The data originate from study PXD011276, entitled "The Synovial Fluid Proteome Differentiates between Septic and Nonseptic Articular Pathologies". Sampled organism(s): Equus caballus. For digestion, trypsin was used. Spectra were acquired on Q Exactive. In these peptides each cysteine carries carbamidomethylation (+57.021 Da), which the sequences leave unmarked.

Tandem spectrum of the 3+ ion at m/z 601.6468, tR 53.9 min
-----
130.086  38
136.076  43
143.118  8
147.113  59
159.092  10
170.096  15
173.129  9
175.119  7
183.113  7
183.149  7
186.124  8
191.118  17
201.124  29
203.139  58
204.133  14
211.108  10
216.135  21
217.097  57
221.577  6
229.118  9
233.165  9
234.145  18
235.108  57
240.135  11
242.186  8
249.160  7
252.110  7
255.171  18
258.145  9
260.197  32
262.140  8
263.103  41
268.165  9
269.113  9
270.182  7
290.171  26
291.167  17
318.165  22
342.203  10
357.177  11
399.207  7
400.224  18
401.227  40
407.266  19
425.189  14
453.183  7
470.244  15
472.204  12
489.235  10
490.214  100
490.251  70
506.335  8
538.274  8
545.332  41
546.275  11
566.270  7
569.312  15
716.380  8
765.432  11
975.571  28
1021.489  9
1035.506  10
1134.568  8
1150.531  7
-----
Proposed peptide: FDLSNNHPLGMAVFLK (confidence 90%)
PTMs: none | Chemical formula: C83H127N21O22S | Share of listed intensity explained: 29% | Bonds covered: 7 of 15 | Organism: Equus caballus | Neutral mass: 1801.919 Da | Stretches of unproven order: F1-D2, L3-H7, P8-L9, G10-A12
Interpreted peaks:
-----
130.086  38 = y1-NH3
136.076  43 = unassigned
143.118  8 = unassigned
147.113  59 = y1
159.092  10 = unassigned
170.096  15 = unassigned
173.129  9 = unassigned
175.119  7 = unassigned
183.113  7 = unassigned
183.149  7 = unassigned
186.124  8 = unassigned
191.118  17 = unassigned
201.124  29 = unassigned
203.139  58 = unassigned
204.133  14 = y3 2+
211.108  10 = unassigned
216.135  21 = unassigned
217.097  57 = unassigned
221.577  6 = unassigned
229.118  9 = unassigned
233.165  9 = unassigned
234.145  18 = unassigned
235.108  57 = a2
240.135  11 = unassigned
242.186  8 = y2-H2O
249.160  7 = unassigned
252.110  7 = unassigned
255.171  18 = unassigned
258.145  9 = unassigned
260.197  32 = y2
262.140  8 = unassigned
263.103  41 = b2
268.165  9 = internal PLG
269.113  9 = unassigned
270.182  7 = unassigned
290.171  26 = unassigned
291.167  17 = unassigned
318.165  22 = unassigned
342.203  10 = unassigned
357.177  11 = unassigned
399.207  7 = internal PLGM
400.224  18 = unassigned
401.227  40 = unassigned
407.266  19 = y3
425.189  14 = unassigned
453.183  7 = internal SNNH
470.244  15 = internal PLGMA
472.204  12 = unassigned
489.235  10 = unassigned
490.214  100 = unassigned
490.251  70 = unassigned
506.335  8 = y4
538.274  8 = unassigned
545.332  41 = unassigned
546.275  11 = unassigned
566.270  7 = unassigned
569.312  15 = internal PLGMAV
716.380  8 = unassigned
765.432  11 = y7
975.571  28 = y9
1021.489  9 = unassigned
1035.506  10 = unassigned
1134.568  8 = unassigned
1150.531  7 = unassigned
-----